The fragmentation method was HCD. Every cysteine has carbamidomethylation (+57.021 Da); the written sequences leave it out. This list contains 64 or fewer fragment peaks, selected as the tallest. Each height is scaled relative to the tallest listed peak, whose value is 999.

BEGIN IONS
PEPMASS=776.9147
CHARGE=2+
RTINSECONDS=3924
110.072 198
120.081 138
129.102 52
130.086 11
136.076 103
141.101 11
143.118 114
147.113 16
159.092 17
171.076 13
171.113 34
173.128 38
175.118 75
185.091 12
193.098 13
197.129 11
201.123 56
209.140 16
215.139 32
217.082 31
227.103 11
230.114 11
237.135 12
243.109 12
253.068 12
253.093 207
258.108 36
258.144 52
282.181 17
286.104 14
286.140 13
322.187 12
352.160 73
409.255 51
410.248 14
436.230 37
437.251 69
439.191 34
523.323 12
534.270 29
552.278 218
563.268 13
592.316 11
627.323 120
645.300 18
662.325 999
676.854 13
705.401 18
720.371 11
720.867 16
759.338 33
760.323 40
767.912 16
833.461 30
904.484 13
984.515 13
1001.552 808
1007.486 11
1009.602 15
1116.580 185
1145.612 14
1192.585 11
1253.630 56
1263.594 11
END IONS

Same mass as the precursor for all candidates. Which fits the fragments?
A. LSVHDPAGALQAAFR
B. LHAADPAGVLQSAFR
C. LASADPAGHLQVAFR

The answer is A.

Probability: 0.99
Fragment matches:
- 175.118: y1 +R
- 322.187: y2 +F
- 592.316: y5 +QAA
- 705.401: y6 +L
- 833.461: y8 +GA
- 1001.552: y10 +PA
- 1116.580: y11 +D
- 1253.630: y12 +H
- 627.323: y12++
- 676.854: y13++ +V
- 201.123: b2 +LS
- 437.251: b4 +VH
- 552.278: b5 +D
- 720.371: b7 +PA
- 984.515: y10-NH3
- 282.181: b3-H2O
- 534.270: b5-H2O
- 173.128: a2
- 409.255: a4
- 767.912: parent-H2O++
- 209.140: VH-CO internal
- 237.135: VH internal
- 253.093: HD internal
- 352.160: VHD internal
- 439.191: SVHD internal
- 110.072: immonium H
- 120.081: immonium F